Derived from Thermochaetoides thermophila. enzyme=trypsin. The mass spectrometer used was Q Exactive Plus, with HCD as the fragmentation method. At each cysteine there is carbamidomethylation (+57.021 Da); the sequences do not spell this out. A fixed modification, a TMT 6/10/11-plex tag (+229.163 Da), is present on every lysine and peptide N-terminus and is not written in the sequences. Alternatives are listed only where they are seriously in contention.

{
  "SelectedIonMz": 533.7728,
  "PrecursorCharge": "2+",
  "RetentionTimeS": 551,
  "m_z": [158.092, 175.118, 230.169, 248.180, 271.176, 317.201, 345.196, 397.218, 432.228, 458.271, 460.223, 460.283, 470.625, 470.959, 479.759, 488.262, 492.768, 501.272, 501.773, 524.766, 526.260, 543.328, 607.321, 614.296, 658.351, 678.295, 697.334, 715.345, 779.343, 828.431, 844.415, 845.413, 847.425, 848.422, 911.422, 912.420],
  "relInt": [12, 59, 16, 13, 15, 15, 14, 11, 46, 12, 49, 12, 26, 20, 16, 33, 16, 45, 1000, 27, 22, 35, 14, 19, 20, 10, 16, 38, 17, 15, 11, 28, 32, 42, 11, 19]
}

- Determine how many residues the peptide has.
  Its length is 7 residues.

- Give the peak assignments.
  y1 +R (175.118); y4 +ATL (460.283); y5 +M[Oxidation] (607.321); b1 +D (345.196); b2 +D (460.223); b4 +M[Oxidation]A (678.295); b5 +T (779.343); y1-17 (158.092); y2-17 (271.176); y5-64 (543.328); y6-64 (658.351); b4-64 (614.296); b5-64 (715.345); b6-64 (828.431); a1 (317.201); a2 (432.228); precursor-64(2+) (501.773); precursor-18(2+) (524.766); cleaved tag (230.169)

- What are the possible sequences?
  - DDM[Oxidation]ATLR [high, 99%]

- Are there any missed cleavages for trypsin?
  Count: 0.

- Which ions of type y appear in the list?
  y1, y4 and y5.

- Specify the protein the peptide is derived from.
  Eukaryotic translation initiation factor 3 subunit G (TIF35, G0S5V8, Chaetomium thermophilum), residues 206 to 212.

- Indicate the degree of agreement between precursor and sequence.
  Error in ppm: -1.6 (calculated m/z 533.7737).